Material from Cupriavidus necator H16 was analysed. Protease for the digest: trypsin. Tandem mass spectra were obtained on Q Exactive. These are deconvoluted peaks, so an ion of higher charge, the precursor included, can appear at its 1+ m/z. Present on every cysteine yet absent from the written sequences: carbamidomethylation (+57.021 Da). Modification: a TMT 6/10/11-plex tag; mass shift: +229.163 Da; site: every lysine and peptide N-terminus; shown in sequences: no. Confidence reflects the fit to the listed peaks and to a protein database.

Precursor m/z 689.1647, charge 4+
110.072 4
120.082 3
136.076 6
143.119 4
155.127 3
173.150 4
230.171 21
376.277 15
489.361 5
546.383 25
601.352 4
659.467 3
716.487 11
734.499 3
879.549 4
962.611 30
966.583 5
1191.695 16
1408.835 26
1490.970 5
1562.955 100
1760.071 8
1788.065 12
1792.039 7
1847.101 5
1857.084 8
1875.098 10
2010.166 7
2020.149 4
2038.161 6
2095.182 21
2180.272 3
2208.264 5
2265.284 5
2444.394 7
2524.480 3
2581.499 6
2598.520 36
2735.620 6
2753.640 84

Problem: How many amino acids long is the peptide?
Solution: 17 residues long.

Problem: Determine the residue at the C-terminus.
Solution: Lysine, K.

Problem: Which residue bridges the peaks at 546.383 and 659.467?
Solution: The match is leucine or isoleucine (L/I): gap 113.084, residue mass 113.084.

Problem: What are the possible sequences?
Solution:
- FKLDAGKDPQSYGIGLK (99%)

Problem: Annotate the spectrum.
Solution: 120.08 (immonium F), 136.08 (immonium Y), 230.17 (intact tag), 376.28 (y1), 489.36 (y2), 546.38 (y3), 601.35 (DAGK internal), 659.47 (y4), 716.49 (y5), 734.50 (b2), 879.55 (y6), 962.61 (b4), 966.58 (y7), 1191.70 (y9), 1562.96 (b8), 1760.07 (a10), 1788.07 (b10), 1792.04 (y13), 1847.10 (a11), 1857.08 (b11-H2O), 1875.10 (b11), 2010.17 (a12), 2020.15 (y15), 2038.16 (b12), 2095.18 (b13), 2180.27 (a14), 2208.26 (b14), 2265.28 (b15), 2753.64 (precursor)

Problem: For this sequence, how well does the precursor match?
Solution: The m/z should be 689.1647 in theory, so the error is -0.1 ppm.